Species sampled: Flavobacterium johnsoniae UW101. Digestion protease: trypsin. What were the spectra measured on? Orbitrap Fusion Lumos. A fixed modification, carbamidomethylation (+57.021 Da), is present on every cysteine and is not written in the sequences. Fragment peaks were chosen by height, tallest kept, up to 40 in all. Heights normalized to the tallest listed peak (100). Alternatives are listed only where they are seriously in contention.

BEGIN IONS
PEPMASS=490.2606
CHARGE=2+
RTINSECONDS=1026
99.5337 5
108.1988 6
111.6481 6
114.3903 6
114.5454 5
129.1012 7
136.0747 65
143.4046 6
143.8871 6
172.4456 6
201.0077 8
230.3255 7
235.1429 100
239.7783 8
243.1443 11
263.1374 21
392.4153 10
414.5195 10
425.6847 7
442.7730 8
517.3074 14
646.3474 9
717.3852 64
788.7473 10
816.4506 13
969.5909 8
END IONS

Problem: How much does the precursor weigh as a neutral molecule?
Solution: Computed: 978.507 Da. Method: (m/z − 1.00728) × 2.

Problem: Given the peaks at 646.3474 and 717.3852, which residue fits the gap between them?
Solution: Gap of 71.0378 observed, consistent with residue mass 71.0371 for alanine (A).

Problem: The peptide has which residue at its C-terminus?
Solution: Lysine (K).

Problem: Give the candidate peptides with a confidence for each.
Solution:
1. YVAEANKGK | very strong, 99%

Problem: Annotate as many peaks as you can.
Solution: 235.14 (a2); 136.07 (imm(Y)); 717.39 (y7); 263.14 (b2); 517.31 (y5); 816.45 (y8); 243.14 (internal NK); 646.35 (y6); 129.10 (y1-H2O)

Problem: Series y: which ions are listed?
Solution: y5, y6, y7 and y8.

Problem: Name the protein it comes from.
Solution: Uroporphyrinogen-III synthase (Fjoh_0556, A5FMI7), residues 241 to 249.